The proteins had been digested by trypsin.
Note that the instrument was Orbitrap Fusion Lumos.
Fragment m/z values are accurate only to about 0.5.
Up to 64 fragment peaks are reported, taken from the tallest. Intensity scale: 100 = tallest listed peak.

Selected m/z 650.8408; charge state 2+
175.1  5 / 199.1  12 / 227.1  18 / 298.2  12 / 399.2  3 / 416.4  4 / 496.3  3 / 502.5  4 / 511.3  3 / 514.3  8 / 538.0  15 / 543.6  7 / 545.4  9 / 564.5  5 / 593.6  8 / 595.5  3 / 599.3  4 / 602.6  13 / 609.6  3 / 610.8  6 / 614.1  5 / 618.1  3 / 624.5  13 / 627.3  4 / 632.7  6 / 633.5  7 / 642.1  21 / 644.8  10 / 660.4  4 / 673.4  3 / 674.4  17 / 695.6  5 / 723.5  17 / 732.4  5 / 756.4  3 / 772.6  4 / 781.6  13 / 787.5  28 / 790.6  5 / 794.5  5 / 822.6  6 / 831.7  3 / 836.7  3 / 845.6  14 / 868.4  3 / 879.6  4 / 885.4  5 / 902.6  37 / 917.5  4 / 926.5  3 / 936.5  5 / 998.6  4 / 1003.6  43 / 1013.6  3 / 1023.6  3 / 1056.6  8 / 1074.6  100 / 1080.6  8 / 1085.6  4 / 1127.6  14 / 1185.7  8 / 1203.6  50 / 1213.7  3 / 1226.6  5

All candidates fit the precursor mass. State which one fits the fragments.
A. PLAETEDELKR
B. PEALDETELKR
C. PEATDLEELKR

C; PEATDLEELKR. The b and y ion matches total 9 for A, 14 for B and 20 for C.

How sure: very strong
Peak annotations:
175.1 → y1
416.4 → y3
545.4 → y4
674.4 → y5
787.5 → y6
902.6 → y7
1003.6 → y8
1074.6 → y9
538.0 → y9(2+)
1203.6 → y10
602.6 → y10(2+)
227.1 → b2
298.2 → b3
399.2 → b4
514.3 → b5
627.3 → b6
756.4 → b7
885.4 → b8
998.6 → b9
1056.6 → y9-H2O
1185.7 → y10-H2O
496.3 → b5-H2O
199.1 → a2
599.3 → a6
642.1 → parent-H2O(2+)